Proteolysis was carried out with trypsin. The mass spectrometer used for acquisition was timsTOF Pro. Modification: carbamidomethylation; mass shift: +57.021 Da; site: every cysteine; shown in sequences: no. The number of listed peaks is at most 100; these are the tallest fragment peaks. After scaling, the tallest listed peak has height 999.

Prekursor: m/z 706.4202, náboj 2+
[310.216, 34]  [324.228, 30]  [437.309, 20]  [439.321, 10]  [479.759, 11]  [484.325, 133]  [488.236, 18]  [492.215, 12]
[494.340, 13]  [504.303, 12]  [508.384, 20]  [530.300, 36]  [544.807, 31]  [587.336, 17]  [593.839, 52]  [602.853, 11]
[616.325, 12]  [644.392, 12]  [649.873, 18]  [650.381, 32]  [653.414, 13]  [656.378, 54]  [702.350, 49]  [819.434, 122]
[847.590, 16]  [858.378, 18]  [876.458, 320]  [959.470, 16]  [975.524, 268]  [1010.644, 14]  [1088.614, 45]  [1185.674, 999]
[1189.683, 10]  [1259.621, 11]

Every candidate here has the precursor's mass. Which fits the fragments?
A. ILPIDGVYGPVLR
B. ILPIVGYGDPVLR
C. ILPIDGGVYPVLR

B
b and y ions matched to peaks: 8 for A, 11 for B and 8 for C.

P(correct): 0.99
Assigned peaks: b_3 at 324.228, b_4 at 437.309, y_9-NH3²⁺ at 479.759, y_4 at 484.325, internal PIVGY at 530.300, y_10²⁺ at 544.807, y_12²⁺ at 649.873, y_6 at 656.378, y_7 at 819.434, y_8 at 876.458, y_9 at 975.524, y_10 at 1088.614, y_11 at 1185.674